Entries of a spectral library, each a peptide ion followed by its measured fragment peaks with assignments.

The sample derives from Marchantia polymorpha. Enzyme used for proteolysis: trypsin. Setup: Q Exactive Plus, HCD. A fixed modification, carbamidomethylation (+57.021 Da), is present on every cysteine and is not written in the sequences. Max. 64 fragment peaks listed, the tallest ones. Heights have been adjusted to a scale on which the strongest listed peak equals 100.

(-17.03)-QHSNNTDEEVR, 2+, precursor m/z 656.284
101.071 : 20 [Q immonium]
101.226 : 9
101.296 : 8
103.518 : 8
104.071 : 14
107.404 : 8
122.081 : 29
127.050 : 8
129.103 : 16
136.076 : 16
147.112 : 12
152.071 : 10
159.487 : 8
175.118 : 46 [y1]
179.031 : 9
211.174 : 9
218.148 : 9
221.103 : 67 [a2]
249.097 : 100 [b2]
267.284 : 10
274.186 : 41 [y2]
336.129 : 37 [b3]
348.198 : 12
348.352 : 9
354.183 : 9
403.228 : 14 [y3]
415.727 : 9
416.411 : 10
424.854 : 9
432.161 : 16 [b4-H2O]
450.175 : 14 [b4]
481.512 : 9
504.134 : 11
528.242 : 16
531.276 : 15
532.270 : 26 [y4]
564.207 : 13
589.219 : 9
591.757 : 12 [y10-H2O^2]
606.250 : 9
623.753 : 17
630.247 : 13
638.761 : 26
639.253 : 32
647.282 : 75
647.766 : 77 [precursor-NH3^2]
683.081 : 10
737.766 : 10
748.341 : 34 [y6]
862.389 : 39 [y7]
929.069 : 11
976.418 : 30
1038.369 : 14 [b9]
1046.433 : 20 [y9-NH3]
1063.461 : 60 [y9]
Certainty: 0.99

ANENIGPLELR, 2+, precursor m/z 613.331
102.055 : 3 [E immonium]
120.081 : 7
129.102 : 5
130.086 : 2
136.076 : 7
141.066 : 5
143.118 : 3
147.113 : 2
157.097 : 3
158.092 : 6 [a2]
169.060 : 9 [b2-NH3]
175.119 : 13 [y1]
185.093 : 3
186.087 : 25 [b2]
186.123 : 2
199.180 : 5
216.098 : 3 [NE-CO internal]
226.082 : 4 [NE-H2O internal]
228.135 : 2 [NI internal]
233.131 : 4
241.130 : 2
244.093 : 14 [NE internal]
244.165 : 2
254.152 : 2
288.203 : 17 [y2]
298.103 : 6 [b3-NH3]
311.170 : 2
315.128 : 9 [b3]
357.176 : 2 [ENI internal]
358.069 : 2
358.134 : 3 [NEN internal]
367.126 : 4
384.151 : 4
388.198 : 3
394.134 : 5
412.145 : 9 [b4-NH3]
417.245 : 5 [y3]
429.172 : 10 [b4]
480.209 : 4
497.237 : 6
514.258 : 4 [a5]
525.230 : 4 [b5-NH3]
542.259 : 8 [b5]
582.252 : 2 [b6-NH3]
596.298 : 2
604.810 : 2
627.381 : 28 [y5]
628.394 : 2
667.372 : 4 [y6-NH3]
684.403 : 100 [y6]
694.386 : 2
712.314 : 2
745.386 : 2
752.355 : 3
797.486 : 20 [y7]
911.531 : 23 [y8]
965.467 : 3
998.555 : 3
1023.540 : 3 [y9-NH3]
1040.571 : 11 [y9]
1041.554 : 2
1069.303 : 2
1128.499 : 3
1165.574 : 5
Certainty: 0.99